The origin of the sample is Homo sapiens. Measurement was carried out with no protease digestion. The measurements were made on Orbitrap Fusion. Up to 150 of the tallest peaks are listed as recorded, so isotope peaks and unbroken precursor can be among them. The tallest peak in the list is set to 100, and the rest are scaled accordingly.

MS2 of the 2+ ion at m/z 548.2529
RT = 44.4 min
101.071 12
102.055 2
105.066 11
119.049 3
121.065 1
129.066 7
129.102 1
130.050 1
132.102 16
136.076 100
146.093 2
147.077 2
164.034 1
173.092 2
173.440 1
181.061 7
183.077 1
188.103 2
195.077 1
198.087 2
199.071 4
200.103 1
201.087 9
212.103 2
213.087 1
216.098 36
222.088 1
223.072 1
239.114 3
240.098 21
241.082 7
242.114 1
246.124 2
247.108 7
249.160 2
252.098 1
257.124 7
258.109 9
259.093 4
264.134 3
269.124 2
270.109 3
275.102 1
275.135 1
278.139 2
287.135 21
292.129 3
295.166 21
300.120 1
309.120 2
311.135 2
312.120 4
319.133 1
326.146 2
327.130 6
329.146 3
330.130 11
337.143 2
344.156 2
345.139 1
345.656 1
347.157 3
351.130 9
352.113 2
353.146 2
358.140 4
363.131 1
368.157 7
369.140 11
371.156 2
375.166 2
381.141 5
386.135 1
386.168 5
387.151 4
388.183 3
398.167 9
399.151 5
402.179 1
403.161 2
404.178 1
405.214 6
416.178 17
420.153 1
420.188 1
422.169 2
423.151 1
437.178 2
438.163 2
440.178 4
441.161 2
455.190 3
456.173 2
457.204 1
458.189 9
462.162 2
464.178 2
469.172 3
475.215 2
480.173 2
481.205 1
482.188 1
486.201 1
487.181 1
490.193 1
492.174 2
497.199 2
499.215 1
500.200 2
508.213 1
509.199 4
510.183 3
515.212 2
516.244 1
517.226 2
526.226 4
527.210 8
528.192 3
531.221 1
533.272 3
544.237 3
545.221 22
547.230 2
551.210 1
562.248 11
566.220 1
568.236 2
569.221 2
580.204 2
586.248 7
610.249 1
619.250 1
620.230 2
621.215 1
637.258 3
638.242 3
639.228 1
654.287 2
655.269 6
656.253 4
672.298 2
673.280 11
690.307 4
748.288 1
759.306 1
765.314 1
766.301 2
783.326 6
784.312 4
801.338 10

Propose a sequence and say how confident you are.
SQAEEQQYL
ID confidence: near certain

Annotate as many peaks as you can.
| m/z | ion |
|---|---|
| 101.07 | imm. Q |
| 102.06 | imm. E |
| 132.10 | y1 |
| 136.08 | imm. Y |
| 173.09 | AE-CO internal |
| 183.08 | AE-H2O internal |
| 188.10 | a2 |
| 198.09 | b2-H2O |
| 199.07 | b2-NH3 |
| 200.10 | QA internal |
| 201.09 | AE internal |
| 216.10 | b2 |
| 240.10 | EQ-H2O internal |
| 241.08 | EE-H2O internal |
| 257.12 | QQ internal |
| 258.11 | EQ internal |
| 259.09 | EE internal |
| 264.13 | QY-CO internal |
| 269.12 | b3-H2O |
| 270.11 | b3-NH3 |
| 287.14 | b3 |
| 292.13 | QY internal |
| 295.17 | y2 |
| 311.14 | QAE-H2O internal |
| 312.12 | AEE-H2O internal |
| 329.15 | QAE internal |
| 330.13 | AEE internal |
| 368.16 | EQQ-H2O internal |
| 369.14 | EEQ-H2O internal |
| 386.17 | EQQ internal |
| 387.15 | EEQ internal |
| 388.18 | a4 |
| 398.17 | b4-H2O |
| 399.15 | b4-NH3 |
| 405.21 | y3-H2O |
| 416.18 | b4 |
| 420.19 | QQY internal |
| 458.19 | QAEE internal |
| 515.21 | EEQQ internal |
| 517.23 | a5 |
| 527.21 | b5-H2O |
| 528.19 | b5-NH3 |
| 533.27 | y4-H2O |
| 545.22 | b5 |
| 655.27 | b6-H2O |
| 656.25 | b6-NH3 |
| 673.28 | b6 |
| 783.33 | b7-H2O |
| 784.31 | b7-NH3 |
| 801.34 | b7 |